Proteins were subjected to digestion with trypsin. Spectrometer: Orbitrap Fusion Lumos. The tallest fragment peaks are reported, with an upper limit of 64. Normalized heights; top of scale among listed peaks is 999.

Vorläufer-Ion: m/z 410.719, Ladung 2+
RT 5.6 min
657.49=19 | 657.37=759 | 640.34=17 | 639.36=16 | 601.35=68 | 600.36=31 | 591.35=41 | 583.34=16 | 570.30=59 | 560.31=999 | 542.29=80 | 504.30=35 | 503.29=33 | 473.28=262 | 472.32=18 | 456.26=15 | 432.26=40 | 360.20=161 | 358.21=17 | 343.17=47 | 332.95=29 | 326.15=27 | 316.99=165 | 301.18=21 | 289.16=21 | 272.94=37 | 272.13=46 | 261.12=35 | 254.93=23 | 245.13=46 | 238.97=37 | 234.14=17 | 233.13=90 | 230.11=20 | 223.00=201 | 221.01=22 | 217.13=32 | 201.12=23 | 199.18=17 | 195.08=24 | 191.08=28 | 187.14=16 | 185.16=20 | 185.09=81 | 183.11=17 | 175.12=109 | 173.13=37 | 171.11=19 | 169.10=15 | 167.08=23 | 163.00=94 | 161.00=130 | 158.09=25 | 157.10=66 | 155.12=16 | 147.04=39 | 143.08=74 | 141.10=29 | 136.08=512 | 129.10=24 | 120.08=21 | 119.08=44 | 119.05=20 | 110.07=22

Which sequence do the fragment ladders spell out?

Precursor (2+) at m/z 410.719: neutral mass 819.423 Da.

y ions: C-terminus first, starting mass water plus a proton (19.018):
y1 175.12: +156.10 = R
y2 289.16: +114.04 = N
y3 360.20: +71.04 = A
y4 473.28: +113.08 = L/I
y5 560.31: +87.03 = S
y6 657.37: +97.06 = P
From the last y ion to the intact peptide (MH+): 163.06 = Y

Spectrum assigned to YPSLANR (calc. 819.424 Da). Telling L from I takes more than these masses.

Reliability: 99%
What each peak is:
y5	560.31
y6	657.37
imm Y	136.08
y4	473.28
y3	360.20
y1	175.12
a2	233.13
int. PS	185.09
int. PS-CO	157.10
y3-NH3	343.17
y2-NH3	272.13
int. SL-CO	173.13
b2	261.12
y1-NH3	158.09
int. PS-H2O	167.08
int. SL	201.12
y2	289.16
y6-NH3	640.34
int. SL-H2O	183.11
y6-H2O	639.36
y4-NH3	456.26